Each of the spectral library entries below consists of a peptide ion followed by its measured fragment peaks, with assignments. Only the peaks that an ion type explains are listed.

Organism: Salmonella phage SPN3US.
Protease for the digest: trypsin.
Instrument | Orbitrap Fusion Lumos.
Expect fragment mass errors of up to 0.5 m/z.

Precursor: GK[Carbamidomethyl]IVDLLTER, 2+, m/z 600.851
157.08 9 y1-H2O
175.21 20 y1
215.19 11 a2
226.16 100 b2-NH3
243.18 21 b2
339.25 16 b3-NH3
356.27 30 b3
405.27 11 y3
438.27 8 b4-NH3
455.34 10 b4
518.35 12 y4
563.42 8 y9-H2O²⁺
570.45 14 b5
572.27 8 y9²⁺
591.95 13 precursor-H2O²⁺
631.48 32 y5
746.45 44 y6
845.48 78 y7
958.60 77 y8
959.60 10 y8 13C
Estimated probability: 0.85